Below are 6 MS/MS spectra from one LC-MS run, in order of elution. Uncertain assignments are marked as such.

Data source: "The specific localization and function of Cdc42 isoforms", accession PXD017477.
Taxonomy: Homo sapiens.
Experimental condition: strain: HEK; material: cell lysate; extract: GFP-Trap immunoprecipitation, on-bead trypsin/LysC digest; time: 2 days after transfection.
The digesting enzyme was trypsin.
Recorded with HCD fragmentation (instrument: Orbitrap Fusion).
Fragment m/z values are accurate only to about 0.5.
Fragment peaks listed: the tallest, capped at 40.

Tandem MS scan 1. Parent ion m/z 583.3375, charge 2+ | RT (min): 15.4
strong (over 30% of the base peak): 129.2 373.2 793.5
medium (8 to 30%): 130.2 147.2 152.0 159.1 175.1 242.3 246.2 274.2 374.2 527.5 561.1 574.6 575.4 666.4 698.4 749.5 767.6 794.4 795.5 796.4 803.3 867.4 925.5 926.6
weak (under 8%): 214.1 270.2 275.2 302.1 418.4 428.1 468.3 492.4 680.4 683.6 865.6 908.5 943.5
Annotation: none made
Top candidate: unknown

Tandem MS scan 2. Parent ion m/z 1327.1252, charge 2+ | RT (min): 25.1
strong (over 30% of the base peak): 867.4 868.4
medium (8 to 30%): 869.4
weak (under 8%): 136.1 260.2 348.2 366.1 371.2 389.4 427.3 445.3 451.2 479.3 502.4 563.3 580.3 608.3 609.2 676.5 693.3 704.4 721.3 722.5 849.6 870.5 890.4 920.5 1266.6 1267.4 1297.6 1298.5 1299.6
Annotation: none made
Top candidate: no confident match

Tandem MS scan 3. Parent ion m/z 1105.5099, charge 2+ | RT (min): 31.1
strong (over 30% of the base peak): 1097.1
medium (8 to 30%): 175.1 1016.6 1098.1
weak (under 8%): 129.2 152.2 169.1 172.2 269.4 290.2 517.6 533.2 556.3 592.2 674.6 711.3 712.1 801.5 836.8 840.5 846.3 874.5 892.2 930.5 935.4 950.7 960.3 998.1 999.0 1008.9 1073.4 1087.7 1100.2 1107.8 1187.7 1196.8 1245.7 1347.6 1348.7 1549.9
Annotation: none made
Top candidate: no peptide assigned

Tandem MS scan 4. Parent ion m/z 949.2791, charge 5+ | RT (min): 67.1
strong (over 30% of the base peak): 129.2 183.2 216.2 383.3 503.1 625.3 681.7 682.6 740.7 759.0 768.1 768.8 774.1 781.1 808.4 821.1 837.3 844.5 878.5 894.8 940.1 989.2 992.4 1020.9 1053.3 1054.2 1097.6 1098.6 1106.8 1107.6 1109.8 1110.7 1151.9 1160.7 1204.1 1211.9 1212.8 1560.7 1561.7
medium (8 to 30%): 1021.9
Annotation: none made
Top candidate: none found

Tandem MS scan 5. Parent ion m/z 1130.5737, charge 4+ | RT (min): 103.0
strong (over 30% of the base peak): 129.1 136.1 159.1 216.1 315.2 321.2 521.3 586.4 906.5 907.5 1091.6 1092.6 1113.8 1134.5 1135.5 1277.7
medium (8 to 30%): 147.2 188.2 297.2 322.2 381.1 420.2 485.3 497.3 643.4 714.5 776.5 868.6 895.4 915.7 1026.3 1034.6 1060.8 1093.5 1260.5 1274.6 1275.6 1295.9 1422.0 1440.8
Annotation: none made
Top candidate: no peptide assigned

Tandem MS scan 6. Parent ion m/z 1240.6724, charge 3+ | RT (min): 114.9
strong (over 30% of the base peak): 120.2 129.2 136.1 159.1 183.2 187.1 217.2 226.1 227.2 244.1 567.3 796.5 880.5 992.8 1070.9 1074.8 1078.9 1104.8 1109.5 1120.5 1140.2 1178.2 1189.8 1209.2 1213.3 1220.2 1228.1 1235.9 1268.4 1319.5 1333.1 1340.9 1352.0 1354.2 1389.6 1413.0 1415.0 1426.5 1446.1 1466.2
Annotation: none made
Top candidate: not identified